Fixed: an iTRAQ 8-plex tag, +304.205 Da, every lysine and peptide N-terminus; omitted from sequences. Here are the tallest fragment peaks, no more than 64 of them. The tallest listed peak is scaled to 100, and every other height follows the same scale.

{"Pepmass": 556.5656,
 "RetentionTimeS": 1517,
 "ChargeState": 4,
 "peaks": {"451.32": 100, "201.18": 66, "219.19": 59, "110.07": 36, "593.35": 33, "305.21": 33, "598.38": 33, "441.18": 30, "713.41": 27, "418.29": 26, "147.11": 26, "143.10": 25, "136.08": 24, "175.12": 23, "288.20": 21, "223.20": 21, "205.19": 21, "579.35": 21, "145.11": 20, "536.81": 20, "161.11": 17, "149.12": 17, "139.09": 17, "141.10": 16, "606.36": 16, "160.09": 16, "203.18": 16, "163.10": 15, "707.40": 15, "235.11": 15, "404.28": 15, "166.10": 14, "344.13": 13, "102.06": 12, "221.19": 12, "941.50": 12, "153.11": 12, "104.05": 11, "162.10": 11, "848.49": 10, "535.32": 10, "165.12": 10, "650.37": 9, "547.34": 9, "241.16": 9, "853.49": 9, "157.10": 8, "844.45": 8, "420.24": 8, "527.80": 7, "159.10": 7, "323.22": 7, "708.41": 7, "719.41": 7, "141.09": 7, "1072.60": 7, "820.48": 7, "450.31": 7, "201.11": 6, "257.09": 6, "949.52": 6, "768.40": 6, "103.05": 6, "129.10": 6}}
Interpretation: IEGRPGASLPPMDFK - high, 99%
Chemical formula: C86[13C]14H163N25[15N]2O27S | Theoretical neutral mass: 2222.2343 Da | Error: -0.4 ppm | Share of listed intensity explained: 34% | Measured neutral mass: 2222.233 Da
Fragment matches: imm. E 102.06 | imm. M 104.05 | whole tag 305.21 | PMD internal 344.13 | b1 418.29 | PPMD internal 441.18 | y1 451.32 | b8-18^2 527.80 | b8^2 536.81 | b2 547.34 | b9^2 593.35 | y2 598.38 | y3 713.41 | y4 844.45 | y5 941.50 | b8 1072.60

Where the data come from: Sample from Acanthochromis polyacanthus. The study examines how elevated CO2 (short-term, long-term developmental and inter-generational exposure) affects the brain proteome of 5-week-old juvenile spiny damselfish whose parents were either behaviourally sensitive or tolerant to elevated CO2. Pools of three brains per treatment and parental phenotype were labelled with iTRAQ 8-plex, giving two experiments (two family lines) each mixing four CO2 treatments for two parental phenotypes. The sample: material: whole brain; time: juvenile, 5 weeks old; extract: protein, tryptic peptides, SCX fractionated; mixed channels: control and elevated CO2 (short-term, long-term, inter-generational) for sensitive and tolerant parental phenotypes. Enzyme: trypsin. MS used: Q Exactive HF.